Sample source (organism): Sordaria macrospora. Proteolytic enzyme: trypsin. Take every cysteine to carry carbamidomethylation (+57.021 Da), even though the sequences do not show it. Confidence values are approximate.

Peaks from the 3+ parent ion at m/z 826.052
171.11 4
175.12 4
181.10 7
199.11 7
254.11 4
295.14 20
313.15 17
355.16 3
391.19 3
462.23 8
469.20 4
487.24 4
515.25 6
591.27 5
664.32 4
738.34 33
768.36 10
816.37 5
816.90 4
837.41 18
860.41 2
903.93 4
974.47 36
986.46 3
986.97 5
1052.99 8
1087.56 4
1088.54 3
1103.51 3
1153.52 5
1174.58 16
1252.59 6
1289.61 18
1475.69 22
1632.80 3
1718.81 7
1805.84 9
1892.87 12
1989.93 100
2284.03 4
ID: SSPTNPSSSGVWDSIHVFEASER
Confidence: firm, 99%
Next best: nothing close
Theoretical neutral mass: 2475.1302 Da | Intensity explained: 85% | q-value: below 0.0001 | Protein match: F-actin-capping protein subunit beta (SMACR_05175, A0A8S8ZTX3) | Location: 158-180 | Taxon: Sordaria macrospora | Observed mass: 2475.134 Da
Peaks accounted for: 175.12 (y(1)), 181.10 (internal PT-H2O), 199.11 (internal PT), 254.11 (b(3)-H2O), 295.14 (internal PTN-H2O), 313.15 (internal PTN), 355.16 (b(4)-H2O), 391.19 (y(3)), 462.23 (y(4)), 469.20 (b(5)-H2O), 515.25 (internal PSSSGV), 591.27 (y(5)), 738.34 (y(6)), 837.41 (y(7)), 974.47 (y(8)), 986.46 (y(18)-H2O++), 986.97 (y(18)-H2O++ iso1), 1087.56 (y(9)), 1174.58 (y(10)), 1289.61 (y(11)), 1475.69 (y(12)), 1718.81 (y(15)), 1805.84 (y(16)), 1892.87 (y(17)), 1989.93 (y(18)), 2284.03 (b(22)-H2O)